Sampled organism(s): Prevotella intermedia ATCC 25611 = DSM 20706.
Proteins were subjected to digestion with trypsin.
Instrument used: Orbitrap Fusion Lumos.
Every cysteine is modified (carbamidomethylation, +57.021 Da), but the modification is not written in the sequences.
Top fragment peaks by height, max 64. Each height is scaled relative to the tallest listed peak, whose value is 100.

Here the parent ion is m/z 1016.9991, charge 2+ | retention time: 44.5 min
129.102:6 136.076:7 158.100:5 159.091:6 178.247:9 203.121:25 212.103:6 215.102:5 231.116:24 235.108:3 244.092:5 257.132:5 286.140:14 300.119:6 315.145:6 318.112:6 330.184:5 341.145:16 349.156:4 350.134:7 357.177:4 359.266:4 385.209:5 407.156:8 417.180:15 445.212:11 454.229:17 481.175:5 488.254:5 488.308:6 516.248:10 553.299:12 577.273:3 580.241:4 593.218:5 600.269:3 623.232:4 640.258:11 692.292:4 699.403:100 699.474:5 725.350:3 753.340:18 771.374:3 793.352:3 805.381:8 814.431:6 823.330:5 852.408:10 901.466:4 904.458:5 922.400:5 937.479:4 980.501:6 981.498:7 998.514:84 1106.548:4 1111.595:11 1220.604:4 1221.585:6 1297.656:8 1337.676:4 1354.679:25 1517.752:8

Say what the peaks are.
m/z 359.266: y(3) +LVK
m/z 488.308: y(4) +E
m/z 699.403: y(6) +PN
m/z 814.431: y(7) +D
m/z 901.466: y(8) +S
m/z 998.514: y(9) +P
m/z 1111.595: y(10) +I
m/z 1297.656: y(12) +GE
m/z 1354.679: y(13) +G
m/z 1517.752: y(14) +Y
m/z 852.408: y(16)^2 +DA
m/z 231.116: b(2) +MV
m/z 330.184: b(3) +V
m/z 445.212: b(4) +D
m/z 516.248: b(5) +A
m/z 793.352: b(8) +YGG
m/z 922.400: b(9) +E
m/z 129.102: y(1)-H2O
m/z 980.501: y(9)-H2O
m/z 981.498: y(9)-NH3
m/z 203.121: a(2)
m/z 488.254: a(5)
m/z 212.103: int. PN
m/z 215.102: int. VD
m/z 235.108: int. AY
m/z 244.092: int. NE
m/z 286.140: int. VDA
m/z 300.119: int. PSD
m/z 341.145: int. PNE
m/z 350.134: int. DAY
m/z 357.177: int. NEL
m/z 385.209: int. VVDA
m/z 407.156: int. DAYG
m/z 454.229: int. PNEL
m/z 553.299: int. PNELV
m/z 640.258: int. PSDPNE
m/z 136.076: imm Y

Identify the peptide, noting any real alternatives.
MVVDAYGGEIPSDPNELVK
Chance of being right: 0.99